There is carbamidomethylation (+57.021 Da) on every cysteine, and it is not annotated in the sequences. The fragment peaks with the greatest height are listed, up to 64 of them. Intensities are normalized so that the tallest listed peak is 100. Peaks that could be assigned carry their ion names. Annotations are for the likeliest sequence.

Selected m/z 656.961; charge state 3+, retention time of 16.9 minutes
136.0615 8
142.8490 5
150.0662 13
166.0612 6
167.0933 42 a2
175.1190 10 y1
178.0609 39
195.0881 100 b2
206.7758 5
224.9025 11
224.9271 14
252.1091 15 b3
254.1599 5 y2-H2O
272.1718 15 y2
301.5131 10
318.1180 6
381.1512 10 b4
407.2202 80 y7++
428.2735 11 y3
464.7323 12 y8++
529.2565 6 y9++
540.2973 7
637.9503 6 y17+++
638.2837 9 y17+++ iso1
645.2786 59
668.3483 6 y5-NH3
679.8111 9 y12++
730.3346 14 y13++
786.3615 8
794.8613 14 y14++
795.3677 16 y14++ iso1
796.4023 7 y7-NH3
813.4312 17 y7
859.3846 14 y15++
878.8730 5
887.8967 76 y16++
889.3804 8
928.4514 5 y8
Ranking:
#1 GHGEETTAEEDGAQERPR | high, 99%
Formula: C77H121N27O34 | Bond coverage: 12 of 17

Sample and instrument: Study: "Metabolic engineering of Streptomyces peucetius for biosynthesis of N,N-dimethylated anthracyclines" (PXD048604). Species of origin: Streptomyces peucetius subsp. caesius. The sample was digested using trypsin. Spectra from Q Exactive HF, fragmentation method HCD.